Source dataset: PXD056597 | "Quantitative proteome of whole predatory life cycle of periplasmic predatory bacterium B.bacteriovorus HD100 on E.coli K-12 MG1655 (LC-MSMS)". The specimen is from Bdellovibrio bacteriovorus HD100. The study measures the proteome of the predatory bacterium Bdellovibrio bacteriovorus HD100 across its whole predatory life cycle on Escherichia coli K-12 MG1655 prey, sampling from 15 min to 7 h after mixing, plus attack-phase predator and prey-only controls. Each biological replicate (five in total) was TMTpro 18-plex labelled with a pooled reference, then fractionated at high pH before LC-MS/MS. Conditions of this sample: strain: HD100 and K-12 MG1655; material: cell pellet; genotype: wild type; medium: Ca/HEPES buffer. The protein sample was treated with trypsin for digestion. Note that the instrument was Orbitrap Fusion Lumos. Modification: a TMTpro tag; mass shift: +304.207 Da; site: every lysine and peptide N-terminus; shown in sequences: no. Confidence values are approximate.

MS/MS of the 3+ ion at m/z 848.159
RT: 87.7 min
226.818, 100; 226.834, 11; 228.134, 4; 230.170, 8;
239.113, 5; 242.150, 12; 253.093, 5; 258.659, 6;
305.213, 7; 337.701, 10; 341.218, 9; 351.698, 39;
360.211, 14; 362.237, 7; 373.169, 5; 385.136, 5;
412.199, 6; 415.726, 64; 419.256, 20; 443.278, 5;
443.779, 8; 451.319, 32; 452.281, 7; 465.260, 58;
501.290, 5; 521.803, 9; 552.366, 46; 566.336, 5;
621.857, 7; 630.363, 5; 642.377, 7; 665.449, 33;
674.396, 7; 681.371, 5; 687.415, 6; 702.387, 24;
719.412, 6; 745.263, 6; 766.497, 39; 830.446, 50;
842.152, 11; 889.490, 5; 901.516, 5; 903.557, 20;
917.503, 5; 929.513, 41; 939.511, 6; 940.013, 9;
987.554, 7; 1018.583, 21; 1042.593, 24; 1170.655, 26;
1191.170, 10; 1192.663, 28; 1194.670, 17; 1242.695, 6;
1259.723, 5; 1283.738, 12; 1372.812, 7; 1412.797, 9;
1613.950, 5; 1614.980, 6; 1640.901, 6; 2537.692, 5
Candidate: GGPWQVLQIQIDHTITK
Chance of being right: 99%
Chemical formula: C104[13C]14H190N26[15N]4O31 | Calculated monoisotopic mass: 2541.4564 Da | Share of listed intensity explained: 53% | Bond coverage: 15 of 16 | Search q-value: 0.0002 | Source protein: Chemotaxis protein (B9G79_03120, A0A1Z3N586) | Residues: 157-173 | Taxon: Bdellovibrio bacteriovorus | Precursor neutral mass: 2541.455 Da
Fragment ions:
- internal QV, 228.134
- internal HT, 239.113
- internal LQ, 242.150
- internal DH, 253.093
- whole tag, 305.213
- internal QVL, 341.218
- b1, 362.237
- internal PWQ, 412.199
- b2, 419.256
- y5-H2O++, 443.278
- y1, 451.319
- y5++, 452.281
- y2, 552.366
- y7++, 566.336
- y8-NH3++, 621.857
- y8++, 630.363
- y3, 665.449
- a4, 674.396
- b4, 702.387
- y4, 766.497
- b5, 830.446
- parent-H2O+++, 842.152
- a6, 901.516
- y5, 903.557
- b6, 929.513
- b14++, 939.511
- b14++ M+1, 940.013
- y6, 1018.583
- b7, 1042.593
- b8, 1170.655
- y8-NH3, 1242.695
- y8, 1259.723
- b9, 1283.738
- y9, 1372.812
- y11, 1613.950